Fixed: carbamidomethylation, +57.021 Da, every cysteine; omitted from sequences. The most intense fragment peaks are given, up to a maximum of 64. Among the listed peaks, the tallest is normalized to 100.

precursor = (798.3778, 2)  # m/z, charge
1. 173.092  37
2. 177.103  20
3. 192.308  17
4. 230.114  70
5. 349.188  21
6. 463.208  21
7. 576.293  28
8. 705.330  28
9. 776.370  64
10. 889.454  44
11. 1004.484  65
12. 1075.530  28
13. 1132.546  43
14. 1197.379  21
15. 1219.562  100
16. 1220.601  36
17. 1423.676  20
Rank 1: TAGFSGADLAELCQR 70%; else TAGFSGADIAELCQR 30%
Precursor neutral mass: 1594.741 Da
Marked peaks (best match): 173.092 is b(2), 230.114 is b(3), 463.208 is y(3), 576.293 is y(4), 705.330 is y(5), 776.370 is y(6), 889.454 is y(7), 1004.484 is y(8), 1075.530 is y(9), 1132.546 is y(10), 1219.562 is y(11), 1423.676 is y(13)

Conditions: Recorded for this sample: organism: Plasmodium falciparum. The enzyme used for digestion was trypsin. How were the ions fragmented? By HCD.